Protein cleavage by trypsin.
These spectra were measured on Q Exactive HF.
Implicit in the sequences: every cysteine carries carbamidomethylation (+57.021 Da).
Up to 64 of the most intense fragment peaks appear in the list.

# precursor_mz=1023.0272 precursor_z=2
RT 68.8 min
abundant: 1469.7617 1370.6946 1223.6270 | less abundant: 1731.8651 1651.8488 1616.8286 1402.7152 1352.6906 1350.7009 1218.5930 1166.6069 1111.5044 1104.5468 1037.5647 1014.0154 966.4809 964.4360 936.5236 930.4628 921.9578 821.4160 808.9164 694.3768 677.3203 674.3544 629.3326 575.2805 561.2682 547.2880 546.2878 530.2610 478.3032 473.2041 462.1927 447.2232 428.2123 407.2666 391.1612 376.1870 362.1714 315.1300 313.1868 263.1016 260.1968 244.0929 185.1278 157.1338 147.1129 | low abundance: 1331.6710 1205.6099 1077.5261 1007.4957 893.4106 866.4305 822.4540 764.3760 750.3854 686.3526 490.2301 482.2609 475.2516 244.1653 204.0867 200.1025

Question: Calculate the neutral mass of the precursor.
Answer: Evaluating 2 × (m/z − 1.00728) gives 2044.040 Da.

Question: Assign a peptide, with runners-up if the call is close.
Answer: AISQSGVALNPWAYQTNPK
Assignment confidence: 98%

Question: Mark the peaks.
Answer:
* 147.1129 = y1
* 157.1338 = a2
* 185.1278 = b2
* 244.1653 = y2
* 750.3854 = y6
* 821.4160 = y7
* 921.9578 = y17-H2O++
* 1007.4957 = y8
* 1014.0154 = parent-H2O++
* 1104.5468 = y9
* 1218.5930 = y10
* 1331.6710 = y11
* 1402.7152 = y12
Probable co-eluting peptide: LAQDFVFGETNKSEAFLK [z=2] - y2 260.1968, b3 313.1868, y3 407.2666, b4 428.2123, y4 478.3032, b5 575.2805, b6 674.3544, y6 694.3768, y9 1037.5647, y10 1166.6069, y11 1223.6270, y12 1370.6946, y13 1469.7617, y14 1616.8286, y15 1731.8651